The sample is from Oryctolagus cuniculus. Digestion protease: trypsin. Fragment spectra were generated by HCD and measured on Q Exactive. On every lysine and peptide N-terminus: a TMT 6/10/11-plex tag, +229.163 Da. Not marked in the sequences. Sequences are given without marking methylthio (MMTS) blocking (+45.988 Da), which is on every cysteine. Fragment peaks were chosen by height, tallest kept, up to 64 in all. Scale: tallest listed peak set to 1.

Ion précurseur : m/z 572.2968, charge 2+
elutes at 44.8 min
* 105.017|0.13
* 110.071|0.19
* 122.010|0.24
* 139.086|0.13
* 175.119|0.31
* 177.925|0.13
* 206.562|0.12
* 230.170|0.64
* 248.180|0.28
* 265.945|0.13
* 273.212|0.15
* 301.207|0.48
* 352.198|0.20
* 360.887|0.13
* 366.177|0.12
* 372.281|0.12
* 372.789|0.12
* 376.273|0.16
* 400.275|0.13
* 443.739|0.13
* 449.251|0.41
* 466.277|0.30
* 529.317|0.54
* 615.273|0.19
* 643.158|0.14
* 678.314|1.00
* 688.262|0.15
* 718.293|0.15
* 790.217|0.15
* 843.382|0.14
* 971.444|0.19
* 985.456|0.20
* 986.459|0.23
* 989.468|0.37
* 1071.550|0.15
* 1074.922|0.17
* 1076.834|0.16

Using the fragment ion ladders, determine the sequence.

Given a precursor m/z of 572.2968 and a charge of 2+, the neutral mass equals 1142.579 Da.

y series, read from the C-terminus, starting from water plus a proton (19.018):
y1 175.119: +156.101 = R
y ion 466.277: +291.158 = residues not identified by this step
y ion 615.273: +148.996 = C(+45.99)
y ion 843.382: +228.109 = maybe D + L/I, or E + V, or M + P; order not shown
Subtract the last y ion from the whole peptide (MH+): 300.20 = A with the terminal +229.16

We read the b series from the N-terminus, starting from a proton (1.007):
b1 301.207: +300.200 = A with the terminal +229.16
b2 400.275: +99.068 = V
b3 529.317: +129.042 = E
b4 678.314: +148.997 = C(+45.99)

Putting the steps together: AVEC{291.158}R. This is not a full sequence.

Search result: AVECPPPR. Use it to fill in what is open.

291.158 = PPP (calculated 291.158)
Total: 1142.578 Da calculated, 1142.579 Da from the precursor.

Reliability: high, 99%
Annotation: 678.314 b4, 230.170 cleaved tag, 529.317 b3, 301.207 b1, 449.251 y4-NH3, 175.119 y1, 466.277 y4, 352.198 y3-NH3, 615.273 y5, 273.212 a1, 843.382 y7, 400.275 b2, 372.281 a2